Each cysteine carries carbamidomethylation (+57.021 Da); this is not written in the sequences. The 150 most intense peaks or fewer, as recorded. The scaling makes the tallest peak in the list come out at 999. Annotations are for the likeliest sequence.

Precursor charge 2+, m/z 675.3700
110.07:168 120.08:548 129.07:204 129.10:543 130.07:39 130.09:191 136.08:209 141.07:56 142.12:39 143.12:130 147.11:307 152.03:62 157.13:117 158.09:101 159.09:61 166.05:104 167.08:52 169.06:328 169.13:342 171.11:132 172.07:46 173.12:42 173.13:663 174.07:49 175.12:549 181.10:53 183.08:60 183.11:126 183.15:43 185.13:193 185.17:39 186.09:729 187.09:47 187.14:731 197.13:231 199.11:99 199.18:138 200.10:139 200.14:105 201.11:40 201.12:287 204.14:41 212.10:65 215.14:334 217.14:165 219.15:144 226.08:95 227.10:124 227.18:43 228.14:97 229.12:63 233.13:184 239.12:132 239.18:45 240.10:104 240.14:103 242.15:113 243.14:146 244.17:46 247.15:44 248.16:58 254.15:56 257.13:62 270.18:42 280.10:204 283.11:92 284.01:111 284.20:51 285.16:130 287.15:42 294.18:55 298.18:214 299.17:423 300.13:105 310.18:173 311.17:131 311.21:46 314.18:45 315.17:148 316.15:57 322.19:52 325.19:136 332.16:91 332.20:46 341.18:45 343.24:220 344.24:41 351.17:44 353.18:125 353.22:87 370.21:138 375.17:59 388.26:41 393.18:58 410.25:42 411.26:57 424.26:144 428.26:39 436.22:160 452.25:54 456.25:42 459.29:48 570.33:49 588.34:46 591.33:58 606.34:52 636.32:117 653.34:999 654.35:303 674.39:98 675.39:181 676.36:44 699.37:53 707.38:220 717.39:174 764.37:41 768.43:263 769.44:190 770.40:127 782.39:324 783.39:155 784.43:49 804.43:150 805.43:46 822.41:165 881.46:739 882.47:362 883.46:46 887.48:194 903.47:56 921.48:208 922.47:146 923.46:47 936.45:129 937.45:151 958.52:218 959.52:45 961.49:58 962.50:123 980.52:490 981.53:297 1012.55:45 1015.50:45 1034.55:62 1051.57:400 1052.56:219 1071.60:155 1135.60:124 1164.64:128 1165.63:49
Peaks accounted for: y5 653.34; y7 881.46; b2 186.09; y1 175.12; immonium F 120.08; y8 980.52; b3 299.17; y9 1051.57; b2-NH3 169.06; y6 782.39; y5 iso1 654.35; y8 iso1 981.53; immonium Y 136.08; y6 iso1 783.39; b4 370.21; y10 1164.64; b4-NH3 353.18; y5-NH3 636.32; a2 158.09; internal PYA 332.16; b5-NH3 452.25; y2 322.19; internal LAV 284.20; b2 iso1 187.09; internal AVV 270.18; y6-H2O 764.37
Candidate: GQLAVVEPYAFR (prob. 0.99)
Modified residues: none | Calculated mass: 1348.7139 Da | Matched intensity: 33% | Backbone bonds with an ion: 8 of 11 | Order taken from the database: G1-Q2, P8-A10

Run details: The sample is from Homo sapiens. Dissociation method: HCD.